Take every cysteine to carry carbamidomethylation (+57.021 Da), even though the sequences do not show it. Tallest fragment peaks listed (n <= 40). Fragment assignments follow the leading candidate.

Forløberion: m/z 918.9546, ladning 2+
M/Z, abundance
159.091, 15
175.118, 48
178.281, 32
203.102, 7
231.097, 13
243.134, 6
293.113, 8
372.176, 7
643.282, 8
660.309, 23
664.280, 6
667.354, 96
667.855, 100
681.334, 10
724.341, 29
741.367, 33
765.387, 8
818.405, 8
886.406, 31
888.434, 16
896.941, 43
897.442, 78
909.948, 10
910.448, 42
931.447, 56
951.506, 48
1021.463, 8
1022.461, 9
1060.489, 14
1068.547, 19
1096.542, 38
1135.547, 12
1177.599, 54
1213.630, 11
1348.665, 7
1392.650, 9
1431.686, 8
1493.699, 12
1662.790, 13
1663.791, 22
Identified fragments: 175.118 is y1, 741.367 is y6, 951.506 is y8, 1177.599 is y10, 667.354 is y11 2+, 203.102 is b2, 660.309 is b5, 886.406 is b7, 1096.542 is b9, 1662.790 is b14, 724.341 is y6-NH3, 643.282 is b5-NH3, 1068.547 is a9, 909.948 is p-H2O 2+, 910.448 is p-NH3 2+, 159.091 is immonium W, 667.855 is y11 2+ 13C, 1663.791 is b14 13C
First choice: TTWDRPEPLPPGWER - probable, 90%
Modified residues: none | Bonds covered: 6 of 14 | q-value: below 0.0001 | From protein: E3 ubiquitin-protein ligase Itchy homolog (ITCH, Q96J02) | Protein positions: 352-366 | Protein's organism: Homo sapiens | Observed mass: 1835.895 Da | Order not shown by the fragments: W3-D4, P6-E7, P8-L9, P10-E14

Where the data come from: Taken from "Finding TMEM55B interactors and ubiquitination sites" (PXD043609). Organism of origin: Homo sapiens. Experimental condition: strain: U2OS; material: cells; genotype: overexpression of TMEM55B-GFP; extract: GFP immunoprecipitation, gel bands. enzyme=trypsin. Acquisition details: instrument Orbitrap Fusion Lumos, fragmentation HCD.